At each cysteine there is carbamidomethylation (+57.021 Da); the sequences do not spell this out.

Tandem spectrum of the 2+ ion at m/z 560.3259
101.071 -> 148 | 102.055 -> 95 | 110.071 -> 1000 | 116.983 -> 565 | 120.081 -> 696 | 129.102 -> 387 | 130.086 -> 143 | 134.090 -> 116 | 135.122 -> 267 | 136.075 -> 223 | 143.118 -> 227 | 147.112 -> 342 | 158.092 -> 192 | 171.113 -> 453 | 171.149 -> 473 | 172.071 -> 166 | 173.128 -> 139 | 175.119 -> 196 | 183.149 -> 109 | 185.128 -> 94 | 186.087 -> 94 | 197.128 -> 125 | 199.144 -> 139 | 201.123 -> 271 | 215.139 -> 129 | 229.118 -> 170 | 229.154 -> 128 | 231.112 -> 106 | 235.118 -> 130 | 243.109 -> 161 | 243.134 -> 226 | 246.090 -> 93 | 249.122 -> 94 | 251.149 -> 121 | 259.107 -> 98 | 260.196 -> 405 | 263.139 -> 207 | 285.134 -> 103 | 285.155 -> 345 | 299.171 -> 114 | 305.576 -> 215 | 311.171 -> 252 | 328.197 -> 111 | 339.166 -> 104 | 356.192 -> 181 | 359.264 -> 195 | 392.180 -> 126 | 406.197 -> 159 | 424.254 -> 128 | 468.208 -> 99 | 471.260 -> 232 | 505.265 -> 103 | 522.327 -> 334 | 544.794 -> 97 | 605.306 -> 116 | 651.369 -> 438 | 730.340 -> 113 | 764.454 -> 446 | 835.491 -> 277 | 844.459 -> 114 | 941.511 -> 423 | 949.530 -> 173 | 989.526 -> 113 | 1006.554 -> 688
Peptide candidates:
1. IGNALEYVLK	99%
Modifications: none | Elemental formula: C52H86N12O15 | Theoretical neutral mass: 1118.6336 Da | Precursor mass error: +3.3 ppm | Explained intensity: 44% | Bond coverage: 9 of 9 | Cleavage: one end was not made by the enzyme | Residues whose order the peaks leave open: none
Matched peaks: y9 at 1006.554 | b2 at 171.113 | y6 at 764.454 | y5 at 651.369 | y2 at 260.196 | y1-H2O at 129.102 | b3 at 285.155 | y1 at 147.112 | y4 at 522.327 | y7 at 835.491 | a2 at 143.118 | immonium Y at 136.075 | y3 at 359.264 | b4 at 356.192 | y8 at 949.530 | int GNA at 243.109 | int LEY at 406.197 | y1-NH3 at 130.086 | int EYV at 392.180 | int NAL at 299.171 | y9-NH3 at 989.526 | a4 at 328.197 | b4-NH3 at 339.166 | int LEYV at 505.265 | immonium E at 102.055

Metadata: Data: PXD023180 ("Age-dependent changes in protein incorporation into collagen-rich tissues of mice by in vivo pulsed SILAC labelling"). Organism: Mus musculus. Experimental condition: treatment: pulsed SILAC heavy lysine diet. The proteins underwent trypsin digestion. The fragments were produced by HCD.